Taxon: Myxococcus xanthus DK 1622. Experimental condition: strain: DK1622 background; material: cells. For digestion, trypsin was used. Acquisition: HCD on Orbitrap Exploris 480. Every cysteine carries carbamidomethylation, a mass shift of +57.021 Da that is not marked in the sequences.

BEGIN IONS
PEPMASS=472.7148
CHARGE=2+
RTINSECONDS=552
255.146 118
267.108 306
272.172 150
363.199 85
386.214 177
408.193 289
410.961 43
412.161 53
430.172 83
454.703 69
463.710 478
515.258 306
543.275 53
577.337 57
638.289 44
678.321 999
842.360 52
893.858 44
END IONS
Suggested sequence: EHYENPR (very strong, 99%)
Elemental formula: C40H57N13O14 | Mass error: +0.3 ppm | Source protein: Iron-sulfur cluster assembly scaffold protein IscU (iscU, Q1D2G5) | Residues: 9-15 | Species: Myxococcus xanthus | Measured neutral mass: 943.415 Da | Termini: one end was not made by the enzyme
Matched peaks: y2-NH3 at 255.146, b2 at 267.108, y2 at 272.172, y3 at 386.214, y6²⁺ at 408.193, b3-H2O at 412.161, b3 at 430.172, precursor-H2O²⁺ at 463.710, y4 at 515.258, y5 at 678.321